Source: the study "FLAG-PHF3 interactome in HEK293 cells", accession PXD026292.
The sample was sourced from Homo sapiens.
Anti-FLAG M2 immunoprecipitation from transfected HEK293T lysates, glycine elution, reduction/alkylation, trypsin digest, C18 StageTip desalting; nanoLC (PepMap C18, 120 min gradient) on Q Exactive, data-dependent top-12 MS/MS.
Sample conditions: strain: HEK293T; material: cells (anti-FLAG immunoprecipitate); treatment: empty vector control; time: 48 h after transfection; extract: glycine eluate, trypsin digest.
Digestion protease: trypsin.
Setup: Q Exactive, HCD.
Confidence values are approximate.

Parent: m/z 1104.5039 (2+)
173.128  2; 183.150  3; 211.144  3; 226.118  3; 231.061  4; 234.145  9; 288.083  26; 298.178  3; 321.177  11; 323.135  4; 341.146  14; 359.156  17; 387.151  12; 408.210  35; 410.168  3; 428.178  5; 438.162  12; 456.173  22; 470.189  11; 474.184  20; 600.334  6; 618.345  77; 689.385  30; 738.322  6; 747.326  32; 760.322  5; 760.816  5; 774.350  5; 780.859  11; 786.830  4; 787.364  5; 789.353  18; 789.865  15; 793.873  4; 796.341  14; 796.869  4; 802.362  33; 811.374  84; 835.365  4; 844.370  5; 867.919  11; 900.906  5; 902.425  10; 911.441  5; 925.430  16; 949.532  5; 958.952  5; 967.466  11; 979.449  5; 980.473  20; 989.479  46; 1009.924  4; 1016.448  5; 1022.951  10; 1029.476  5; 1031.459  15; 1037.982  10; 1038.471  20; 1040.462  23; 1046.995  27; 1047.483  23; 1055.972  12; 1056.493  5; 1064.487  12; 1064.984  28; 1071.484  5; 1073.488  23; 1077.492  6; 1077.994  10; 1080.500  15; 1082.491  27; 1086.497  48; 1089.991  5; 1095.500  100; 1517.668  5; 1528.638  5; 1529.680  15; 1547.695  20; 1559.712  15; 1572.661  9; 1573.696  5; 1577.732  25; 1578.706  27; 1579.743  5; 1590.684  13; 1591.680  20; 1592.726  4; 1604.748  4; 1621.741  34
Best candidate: DDGVSIPGEYTSFLAPISSSK and a calcium ion in place of two protons (+37.947 Da), position not fixed by the fragments
Confidence: very likely
Next best: n/a
Protein: Protein arginine N-methyltransferase 5 (PRMT5, O14744)
Protein positions: 459-479
Protein's organism: Homo sapiens
Interpreted peaks: 234.145 y(2) +SK, 321.177 y(3) +S, 408.210 y(4) +S, 618.345 y(6) +PI, 689.385 y(7) +A, 949.532 y(9) +FL, 1621.741 y(15), 811.374 y(15)^2+, 867.919 y(16)^2+ +I, 911.441 y(17)^2+ +S, 989.479 y(19)^2+ +GV, 1046.995 y(20)^2+ +D, 231.061 b(2) +DD, 288.083 b(3) +G, 387.151 b(4) +V, 474.184 b(5) +S, 600.334 y(6)-H2O, 802.362 y(15)-H2O^2+, 902.425 y(17)-H2O^2+, 980.473 y(19)-H2O^2+, 1037.982 y(20)-H2O^2+, 1038.471 y(20)-NH3^2+, 456.173 b(5)-H2O, 1572.661 b(15)-H2O, 359.156 a(4), 1095.500 parent-H2O^2+, 183.150 IP-CO internal, 211.144 IP internal, 298.178 SIP internal